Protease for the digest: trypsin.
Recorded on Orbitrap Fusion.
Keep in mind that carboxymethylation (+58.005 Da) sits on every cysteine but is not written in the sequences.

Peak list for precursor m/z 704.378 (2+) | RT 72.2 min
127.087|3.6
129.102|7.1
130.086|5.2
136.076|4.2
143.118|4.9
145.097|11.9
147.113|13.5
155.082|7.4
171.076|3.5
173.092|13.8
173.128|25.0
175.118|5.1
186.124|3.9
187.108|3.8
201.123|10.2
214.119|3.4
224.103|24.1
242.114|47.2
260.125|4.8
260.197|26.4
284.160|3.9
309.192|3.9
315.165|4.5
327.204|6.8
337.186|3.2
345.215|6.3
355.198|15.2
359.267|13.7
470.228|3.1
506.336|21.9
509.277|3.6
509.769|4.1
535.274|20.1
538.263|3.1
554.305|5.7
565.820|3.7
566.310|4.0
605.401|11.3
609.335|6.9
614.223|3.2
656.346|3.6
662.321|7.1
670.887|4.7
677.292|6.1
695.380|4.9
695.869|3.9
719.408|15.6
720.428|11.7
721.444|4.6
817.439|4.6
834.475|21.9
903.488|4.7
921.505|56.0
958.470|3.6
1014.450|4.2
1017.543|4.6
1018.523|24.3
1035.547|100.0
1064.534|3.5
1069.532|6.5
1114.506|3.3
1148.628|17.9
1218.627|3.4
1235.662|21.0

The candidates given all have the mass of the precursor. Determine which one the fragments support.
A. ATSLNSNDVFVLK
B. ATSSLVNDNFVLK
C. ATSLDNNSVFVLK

Select A (ATSLNSNDVFVLK). Count the b and y ions that match: 13 for A, 8 for B and 10 for C.

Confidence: 99%
Peak identities: {"129.102": "y1-H2O", "130.086": "y1-NH3", "145.097": "a2", "147.113": "y1", "155.082": "b2-H2O", "173.092": "b2", "173.128": "internal-SL-CO", "201.123": "internal-SL", "242.114": "b3-H2O", "260.125": "b3", "260.197": "y2", "315.165": "internal-SLN", "355.198": "b4-H2O", "359.267": "y3", "470.228": "b5-NH3", "506.336": "y4", "509.277": "y9-H2O^2+", "509.769": "y9-NH3^2+", "565.820": "y10-H2O^2+", "566.310": "y10-NH3^2+", "605.401": "y5", "609.335": "y11-H2O^2+", "695.380": "p-H2O^2+", "695.869": "p-NH3^2+", "720.428": "y6", "817.439": "y7-NH3", "834.475": "y7", "903.488": "y8-H2O", "921.505": "y8", "1017.543": "y9-H2O", "1018.523": "y9-NH3", "1035.547": "y9", "1148.628": "y10", "1218.627": "y11-NH3", "1235.662": "y11"}